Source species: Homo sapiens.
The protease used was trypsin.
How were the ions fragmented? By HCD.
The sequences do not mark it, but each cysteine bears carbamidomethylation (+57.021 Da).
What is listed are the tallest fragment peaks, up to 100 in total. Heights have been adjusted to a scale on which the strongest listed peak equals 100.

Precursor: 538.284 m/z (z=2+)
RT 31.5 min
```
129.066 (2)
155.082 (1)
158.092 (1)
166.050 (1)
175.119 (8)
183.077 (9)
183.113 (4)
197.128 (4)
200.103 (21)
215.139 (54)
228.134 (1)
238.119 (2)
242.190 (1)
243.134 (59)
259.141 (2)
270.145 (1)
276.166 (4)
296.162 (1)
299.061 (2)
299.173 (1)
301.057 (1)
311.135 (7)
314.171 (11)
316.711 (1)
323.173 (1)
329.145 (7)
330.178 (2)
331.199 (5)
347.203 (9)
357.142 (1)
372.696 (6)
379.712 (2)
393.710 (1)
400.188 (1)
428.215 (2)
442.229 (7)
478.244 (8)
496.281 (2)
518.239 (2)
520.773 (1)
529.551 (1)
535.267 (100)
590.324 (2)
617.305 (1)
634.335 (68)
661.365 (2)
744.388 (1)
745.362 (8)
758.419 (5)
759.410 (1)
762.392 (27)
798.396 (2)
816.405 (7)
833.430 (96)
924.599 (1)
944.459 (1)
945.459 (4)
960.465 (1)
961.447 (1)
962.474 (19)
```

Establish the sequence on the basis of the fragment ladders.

Taking the precursor at m/z 538.284 with its charge of 2+, we get a neutral mass of 1074.553 Da.

y ladder (C-terminus first), start = water + proton (19.018):
y1 175.119: +156.101 = R
y2 276.166: +101.047 = T
y3 347.203: +71.037 = A
y4 478.244: +131.041 = M
y5 535.267: +57.023 = G
y6 634.335: +99.068 = V
y7 762.392: +128.057 = Q
y8 833.430: +71.038 = A
y9 962.474: +129.044 = E
End of the y ladder to MH+: 113.09 = L/I

Beginning at a proton (1.007), read the b ions from the N-terminus:
b2 243.134: +242.127 = a gap that could be E + L/I, or K + N
b3 314.171: +71.037 = A
b4 442.229: +128.058 = Q

Record: peptide LEAQVGMATR, matched; mass 1074.549 Da, calculated. Caveat: nothing in these steps tells L from I.

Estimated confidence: high
Assigned peaks:
535.267	y5
833.430	y8
634.335	y6
243.134	b2
215.139	a2
762.392	y7
200.103	internal AQ
962.474	y9
314.171	b3
347.203	y3
745.362	y7-NH3
175.119	y1
478.244	y4
311.135	internal EAQ-H2O
442.229	b4
816.405	y8-NH3
329.145	internal EAQ
372.696	y7-H2O++
276.166	y2
259.141	y2-NH3
330.178	y3-NH3
518.239	y5-NH3
428.215	internal EAQV
158.092	y1-NH3
617.305	y6-NH3
944.459	y9-H2O
744.388	y7-H2O
299.173	internal AQV
296.162	b3-H2O
228.134	internal QV